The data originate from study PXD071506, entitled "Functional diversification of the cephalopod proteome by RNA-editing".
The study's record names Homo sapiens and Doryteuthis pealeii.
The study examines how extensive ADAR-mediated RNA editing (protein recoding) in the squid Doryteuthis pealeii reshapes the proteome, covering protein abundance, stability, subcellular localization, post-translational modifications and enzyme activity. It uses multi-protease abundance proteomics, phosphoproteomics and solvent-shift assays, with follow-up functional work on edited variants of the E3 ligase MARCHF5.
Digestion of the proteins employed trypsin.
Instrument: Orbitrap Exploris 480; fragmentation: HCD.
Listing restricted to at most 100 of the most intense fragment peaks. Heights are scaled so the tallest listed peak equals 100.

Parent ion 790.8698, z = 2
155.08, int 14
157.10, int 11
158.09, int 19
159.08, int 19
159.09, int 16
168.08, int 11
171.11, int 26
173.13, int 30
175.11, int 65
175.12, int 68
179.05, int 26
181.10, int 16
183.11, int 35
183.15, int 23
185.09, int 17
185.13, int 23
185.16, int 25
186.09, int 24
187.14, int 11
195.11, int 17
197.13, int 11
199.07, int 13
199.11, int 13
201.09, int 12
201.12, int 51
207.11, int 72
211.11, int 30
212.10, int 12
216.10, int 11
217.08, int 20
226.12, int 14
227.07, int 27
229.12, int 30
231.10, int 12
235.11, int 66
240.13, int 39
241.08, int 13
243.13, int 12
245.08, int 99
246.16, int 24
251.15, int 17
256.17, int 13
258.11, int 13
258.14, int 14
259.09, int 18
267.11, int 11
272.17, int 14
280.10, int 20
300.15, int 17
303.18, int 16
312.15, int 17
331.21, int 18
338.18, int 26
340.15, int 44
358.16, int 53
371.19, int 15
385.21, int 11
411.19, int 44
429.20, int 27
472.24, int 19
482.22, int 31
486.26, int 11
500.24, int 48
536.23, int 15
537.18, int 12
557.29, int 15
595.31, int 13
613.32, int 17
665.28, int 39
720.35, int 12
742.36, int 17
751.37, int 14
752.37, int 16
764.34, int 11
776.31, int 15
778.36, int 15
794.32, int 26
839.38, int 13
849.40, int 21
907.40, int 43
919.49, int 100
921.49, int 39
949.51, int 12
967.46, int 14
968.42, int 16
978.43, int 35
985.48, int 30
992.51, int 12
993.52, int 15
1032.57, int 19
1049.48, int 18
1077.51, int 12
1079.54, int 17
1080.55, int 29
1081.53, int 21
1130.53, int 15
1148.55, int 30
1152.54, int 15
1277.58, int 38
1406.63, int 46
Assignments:
ion	m/z
y2 +VG	175.11
y7	839.38
y8 +E	968.42
y10 +AL	1152.54
b2 +ED	245.08
b3 +L	358.16
b4 +A	429.20
b5 +A	500.24
b6 +L	613.32
b7 +E	742.36
b9 +KD	985.48
b10 +Y	1148.55
b11 +E	1277.58
b12 +E	1406.63
y2-H2O	157.10
b2-H2O	227.07
b3-H2O	340.15
b4-H2O	411.19
b5-H2O	482.22
b6-H2O	595.31
b9-H2O	967.46
b10-H2O	1130.53
a2	217.08
a5	472.24
LAA internal	256.17
DLA internal	300.15
DLAA internal	371.19
AALE internal	385.21
LEKD internal	486.26
EKDY internal	536.23
DYEE internal	537.18
Putative peptide: EDLAALEKDYEEVG
Probability: 99%
Share of listed intensity explained: 35%
Bonds covered: 10 of 13
Order not fixed by the main ion series: E1-D2, K8-D9, V13-G14